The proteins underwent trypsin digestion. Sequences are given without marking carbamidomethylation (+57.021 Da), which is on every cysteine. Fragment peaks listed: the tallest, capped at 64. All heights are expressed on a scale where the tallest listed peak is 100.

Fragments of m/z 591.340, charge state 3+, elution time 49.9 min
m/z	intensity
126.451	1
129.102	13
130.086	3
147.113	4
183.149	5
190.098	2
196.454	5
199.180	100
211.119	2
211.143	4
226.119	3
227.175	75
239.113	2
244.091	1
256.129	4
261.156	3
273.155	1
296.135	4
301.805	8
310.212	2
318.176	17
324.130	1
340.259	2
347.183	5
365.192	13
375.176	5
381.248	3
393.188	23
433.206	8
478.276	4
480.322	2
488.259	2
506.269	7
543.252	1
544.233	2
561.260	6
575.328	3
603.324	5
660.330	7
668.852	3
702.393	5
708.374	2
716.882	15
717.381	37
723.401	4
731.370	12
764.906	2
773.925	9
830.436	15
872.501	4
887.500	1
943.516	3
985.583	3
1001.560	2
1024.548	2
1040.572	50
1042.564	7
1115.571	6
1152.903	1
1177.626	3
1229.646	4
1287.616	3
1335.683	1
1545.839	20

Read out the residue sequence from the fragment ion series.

In neutral form, the 3+ precursor at m/z 591.340 has a mass of 1770.998 Da.

The y series goes from the C-terminus, and its starting value is water plus a proton (19.018):
y1 147.113: +128.095 = K
y2 261.156: +114.043 = N
y3 318.176: +57.020 = G
y4 433.206: +115.030 = D
y5 561.260: +128.054 = Q
y6 660.330: +99.070 = V
y7 731.370: +71.040 = A
y8 830.436: +99.066 = V
y9 943.516: +113.080 = L/I
y10 1040.572: +97.056 = P
y11 1177.626: +137.054 = H
y13 1335.683: +158.057 = a gap, perhaps A + S, or G + T
y15 1545.839: +210.156 = a gap, perhaps L/I + P
Remaining mass between the last y ion and MH+: 226.17 = possibly L/I + L/I

The b ladder begins at 1.007 (a proton) and is read from the N-terminus:
b2 227.175: +226.168 = possibly L/I + L/I
b3 340.259: +113.084 = L/I

From b 340.259, y 1335.683 and the neutral mass: 97.07 = P

From these steps alone: [226.168]LP[158.057]HPLVAVQDGNK. Each L may be isoleucine.

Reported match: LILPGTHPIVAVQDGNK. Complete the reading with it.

226.168: LI, 226.168 by calculation
158.057: GT, 158.069 by calculation
Its calculated mass is 1770.999 Da, and the precursor gives 1770.998.

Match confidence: 99%
Assignments:
* 129.10 = y1-H2O
* 130.09 = y1-NH3
* 147.11 = y1
* 183.15 = internal LP-CO
* 199.18 = a2
* 211.12 = internal TH-CO
* 211.14 = internal LP
* 227.18 = b2
* 239.11 = internal TH
* 244.09 = internal QD
* 256.13 = internal PGT
* 261.16 = y2
* 296.14 = internal GTH
* 310.21 = internal PIV
* 318.18 = y3
* 340.26 = b3
* 381.25 = internal ILPG
* 393.19 = internal PGTH
* 433.21 = y4
* 543.25 = y5-H2O
* 544.23 = y5-NH3
* 561.26 = y5
* 603.32 = internal PGTHPI
* 660.33 = y6
* 708.37 = y14-NH3++
* 716.88 = y14++
* 731.37 = y7
* 764.91 = y15-NH3++
* 830.44 = y8
* 943.52 = y9
* 1040.57 = y10
* 1177.63 = y11
* 1335.68 = y13
* 1545.84 = y15